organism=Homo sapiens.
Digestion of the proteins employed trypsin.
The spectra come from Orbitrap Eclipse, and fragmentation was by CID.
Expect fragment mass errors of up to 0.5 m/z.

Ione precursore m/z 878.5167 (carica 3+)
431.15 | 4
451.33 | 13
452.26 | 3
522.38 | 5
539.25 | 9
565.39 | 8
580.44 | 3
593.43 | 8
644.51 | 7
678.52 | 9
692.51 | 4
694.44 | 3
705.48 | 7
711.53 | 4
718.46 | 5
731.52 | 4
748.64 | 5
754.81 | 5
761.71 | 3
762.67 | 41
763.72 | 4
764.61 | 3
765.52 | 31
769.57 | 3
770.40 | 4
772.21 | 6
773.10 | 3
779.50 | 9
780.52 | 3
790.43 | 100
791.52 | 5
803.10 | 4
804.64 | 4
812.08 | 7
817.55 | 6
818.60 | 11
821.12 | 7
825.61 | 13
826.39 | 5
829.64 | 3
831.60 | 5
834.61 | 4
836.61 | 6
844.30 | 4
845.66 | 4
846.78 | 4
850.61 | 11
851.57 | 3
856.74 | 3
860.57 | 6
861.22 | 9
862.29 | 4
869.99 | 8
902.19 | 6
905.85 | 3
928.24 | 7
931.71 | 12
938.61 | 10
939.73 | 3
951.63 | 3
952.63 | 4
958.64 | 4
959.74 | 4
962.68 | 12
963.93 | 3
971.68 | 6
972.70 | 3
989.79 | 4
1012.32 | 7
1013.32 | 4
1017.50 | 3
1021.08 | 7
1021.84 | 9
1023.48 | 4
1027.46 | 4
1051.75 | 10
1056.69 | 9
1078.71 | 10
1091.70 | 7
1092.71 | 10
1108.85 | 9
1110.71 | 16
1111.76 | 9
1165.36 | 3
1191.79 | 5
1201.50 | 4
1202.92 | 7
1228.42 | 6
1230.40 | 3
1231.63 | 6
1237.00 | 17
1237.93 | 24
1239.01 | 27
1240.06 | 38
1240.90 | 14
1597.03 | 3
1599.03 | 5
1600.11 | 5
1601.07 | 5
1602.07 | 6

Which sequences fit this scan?
1. [TMTpro]-LWNLMEK[TMTpro]PFSSVAAK[TMTpro], very high

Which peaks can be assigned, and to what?
451.33 y(1), 452.26 y(1) isotope, 522.38 y(2), 593.43 y(3), 692.51 y(4), 718.46 b(3), 762.67 b(7)++, 772.21 y(9)++, 779.50 y(5), 780.52 y(5) isotope, 831.60 b(4), 836.61 y(10)++, 902.19 y(11)++, 928.24 b(10)++, 958.64 y(12)++, 962.68 b(5), 971.68 b(11)++, 1021.08 b(12)++, 1056.69 b(13)++, 1091.70 b(6), 1108.85 y(14)++, 1110.71 y(8), 1111.76 y(8) isotope

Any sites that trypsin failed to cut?
Missed cleavages: none.

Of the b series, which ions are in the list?
b3, b4, b5, b6, b7, b10, b11, b12 and b13.

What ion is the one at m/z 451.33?
Assignment for m/z 451.33: y(1), i.e. the last residue (K), charge 1+.

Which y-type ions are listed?
y1, y2, y3, y4, y5, y8, y9, y10, y11, y12 and y14.